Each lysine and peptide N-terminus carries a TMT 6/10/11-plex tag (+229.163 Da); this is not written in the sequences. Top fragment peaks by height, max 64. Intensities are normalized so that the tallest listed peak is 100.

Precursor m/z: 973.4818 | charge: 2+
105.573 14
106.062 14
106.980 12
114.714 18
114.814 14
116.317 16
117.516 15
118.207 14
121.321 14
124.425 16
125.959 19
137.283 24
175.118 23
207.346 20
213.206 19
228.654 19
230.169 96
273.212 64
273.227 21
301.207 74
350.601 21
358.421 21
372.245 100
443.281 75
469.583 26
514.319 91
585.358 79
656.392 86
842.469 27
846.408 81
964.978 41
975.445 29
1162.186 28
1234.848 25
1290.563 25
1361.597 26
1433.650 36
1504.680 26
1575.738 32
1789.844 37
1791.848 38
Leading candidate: AAAAAAWEEPSSGNGTAR
Estimated confidence: 99%
Modified residues: only the fixed ones
Elemental formula: C79[13C]4H129N24[15N]O29
Bonds covered: 10 of 17
From protein: Protein RCC2 (RCC2, A0A8C0PRU0)
Protein positions: 6-23
Protein's organism: Canis lupus
Residues whose order the peaks leave open: P10-A17
Annotation:
ion	m/z
y1	175.118
y9	846.408
y10	975.445
y12	1290.563
y13	1361.597
b1	301.207
b2	372.245
b3	443.281
b4	514.319
b5	585.358
b6	656.392
b7	842.469
a1	273.212
precursor-NH3 2+	964.978
tag ion	230.169

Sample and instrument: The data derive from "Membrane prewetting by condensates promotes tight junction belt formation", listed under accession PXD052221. The specimen is from Canis lupus familiaris. Sample details: strain: MDCK-II. Proteins were cut into peptides with trypsin. The data come from Orbitrap Fusion Lumos.